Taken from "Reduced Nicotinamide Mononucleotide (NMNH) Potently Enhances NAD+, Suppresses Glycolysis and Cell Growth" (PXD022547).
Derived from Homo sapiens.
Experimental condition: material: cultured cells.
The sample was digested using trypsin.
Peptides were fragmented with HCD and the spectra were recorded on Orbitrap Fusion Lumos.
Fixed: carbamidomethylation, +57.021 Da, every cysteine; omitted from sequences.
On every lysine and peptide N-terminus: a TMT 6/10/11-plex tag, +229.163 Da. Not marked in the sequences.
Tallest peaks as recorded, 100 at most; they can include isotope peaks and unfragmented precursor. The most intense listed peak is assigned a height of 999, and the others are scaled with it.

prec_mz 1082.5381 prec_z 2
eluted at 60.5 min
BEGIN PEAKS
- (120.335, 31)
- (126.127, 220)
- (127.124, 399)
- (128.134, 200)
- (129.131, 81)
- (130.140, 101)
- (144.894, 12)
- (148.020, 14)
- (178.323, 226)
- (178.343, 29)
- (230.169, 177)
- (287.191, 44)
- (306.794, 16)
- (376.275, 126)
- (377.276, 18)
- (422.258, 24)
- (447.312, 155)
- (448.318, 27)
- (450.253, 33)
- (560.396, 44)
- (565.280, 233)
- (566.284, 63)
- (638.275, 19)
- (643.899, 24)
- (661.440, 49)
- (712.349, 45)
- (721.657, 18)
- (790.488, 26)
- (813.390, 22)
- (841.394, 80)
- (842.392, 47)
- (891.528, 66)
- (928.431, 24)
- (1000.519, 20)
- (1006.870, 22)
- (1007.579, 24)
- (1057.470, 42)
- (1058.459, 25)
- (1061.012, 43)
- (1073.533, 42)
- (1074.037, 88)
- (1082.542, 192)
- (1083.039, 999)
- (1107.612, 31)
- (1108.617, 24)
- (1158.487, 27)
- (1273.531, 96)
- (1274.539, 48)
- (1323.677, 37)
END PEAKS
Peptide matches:
#1 GYDFESETDTETIAK	firm
Modifications: only the fixed ones
Monoisotopic mass: 2163.0625 Da
Precursor mass error: -0.4 ppm
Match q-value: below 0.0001
Protein match: Glutamine--fructose-6-phosphate aminotransferase [isomerizing] 1 (GFPT1, Q06210)
Location: 140-154
Organism: Homo sapiens
Order not shown by the fragments: T8-D9
Peak annotations: 127.124 reporter, 565.280 b(3), 126.127 reporter, 128.134 reporter, 1082.542 parent 2+, 230.169 tag ion, 447.312 y(2), 376.275 y(1), 130.140 reporter, 1273.531 b(9), 1074.037 parent-NH3 2+, 129.131 reporter, 841.394 b(5), 891.528 y(6), 566.284 b(3) isotope, 661.440 y(4), 1274.539 b(9) isotope, 842.392 b(5) isotope, 712.349 b(4), 560.396 y(3), 287.191 b(1), 1073.533 parent-H2O 2+, 1057.470 b(7), 1323.677 y(10), 450.253 b(2), 1107.612 y(8), 448.318 y(2) isotope, 790.488 y(5), 422.258 a(2), 1108.617 y(8) isotope, 928.431 b(6), 377.276 y(1) isotope